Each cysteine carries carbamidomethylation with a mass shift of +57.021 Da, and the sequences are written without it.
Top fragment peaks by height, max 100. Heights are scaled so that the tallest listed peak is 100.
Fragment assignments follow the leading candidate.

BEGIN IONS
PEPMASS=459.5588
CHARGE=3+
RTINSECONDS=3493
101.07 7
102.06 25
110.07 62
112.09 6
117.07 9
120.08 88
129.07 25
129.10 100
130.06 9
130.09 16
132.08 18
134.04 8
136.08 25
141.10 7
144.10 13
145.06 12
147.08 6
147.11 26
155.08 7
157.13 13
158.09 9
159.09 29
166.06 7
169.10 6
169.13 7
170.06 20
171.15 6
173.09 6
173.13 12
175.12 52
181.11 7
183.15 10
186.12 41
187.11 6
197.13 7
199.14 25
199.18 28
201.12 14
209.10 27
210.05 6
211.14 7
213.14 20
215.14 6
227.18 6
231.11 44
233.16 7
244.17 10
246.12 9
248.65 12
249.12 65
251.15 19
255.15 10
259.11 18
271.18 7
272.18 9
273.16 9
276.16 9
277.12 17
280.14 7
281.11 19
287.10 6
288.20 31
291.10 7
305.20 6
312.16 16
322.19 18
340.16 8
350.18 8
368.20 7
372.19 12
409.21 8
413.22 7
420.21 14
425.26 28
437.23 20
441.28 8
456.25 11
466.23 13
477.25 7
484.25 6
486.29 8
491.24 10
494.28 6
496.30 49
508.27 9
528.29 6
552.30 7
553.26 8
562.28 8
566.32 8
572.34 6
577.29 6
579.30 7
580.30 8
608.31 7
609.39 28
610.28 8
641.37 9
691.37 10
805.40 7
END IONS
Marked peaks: 134.04 -> y1; 281.11 -> y2; 409.21 -> y3; 466.23 -> y4; 553.26 -> y5; 610.28 -> y6; 437.23 -> b3; 508.27 -> b4; 579.30 -> b5; 272.18 -> a2; 110.07 -> immonium H; 120.08 -> immonium F; 159.09 -> immonium W
Proposed sequence: WLHAATSGSGKFD
How sure: almost certain, 99%
Modifications: none | Formula: C62H89N17O19 | Precursor error: +1.8 ppm | Explained intensity: 18% | Bonds covered: 9 of 12 | Protein match: Nucleoside hydrolase (Y43F8C.13, Q9XWN7) | Protein's organism: Caenorhabditis elegans | Neutral mass: 1375.655 Da

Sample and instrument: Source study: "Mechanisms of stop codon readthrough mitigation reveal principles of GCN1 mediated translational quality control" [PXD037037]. Organisms in this study: Caenorhabditis elegans and Homo sapiens. Cleaved with trypsin. MS instrument: Q Exactive HF | fragmentation: HCD.